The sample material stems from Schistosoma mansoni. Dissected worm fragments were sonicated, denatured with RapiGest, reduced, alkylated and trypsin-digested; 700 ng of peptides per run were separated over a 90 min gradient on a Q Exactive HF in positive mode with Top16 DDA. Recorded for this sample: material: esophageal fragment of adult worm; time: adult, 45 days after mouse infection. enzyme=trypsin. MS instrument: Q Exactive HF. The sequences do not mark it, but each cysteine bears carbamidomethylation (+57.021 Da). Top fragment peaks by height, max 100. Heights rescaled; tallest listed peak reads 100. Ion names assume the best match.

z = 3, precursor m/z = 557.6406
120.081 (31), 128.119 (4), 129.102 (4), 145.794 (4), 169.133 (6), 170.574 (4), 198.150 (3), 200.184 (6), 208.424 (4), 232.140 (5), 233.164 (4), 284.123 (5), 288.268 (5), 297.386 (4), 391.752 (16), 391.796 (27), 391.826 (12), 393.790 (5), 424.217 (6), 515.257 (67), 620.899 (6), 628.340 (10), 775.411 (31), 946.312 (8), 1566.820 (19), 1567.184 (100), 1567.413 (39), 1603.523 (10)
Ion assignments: 232.140 y2, 515.257 y5, 628.340 y6, 775.411 y7, 284.123 int(PGE), 120.081 imm(F)
Hits: {"EGSPVISLLFLPGEGR": 0.90}
Elemental formula: C76H123N19O23 | Calculated monoisotopic mass: 1669.9039 Da | Explained intensity: 34% | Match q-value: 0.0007 | Species: Schistosoma mansoni | Observed mass: 1669.900 Da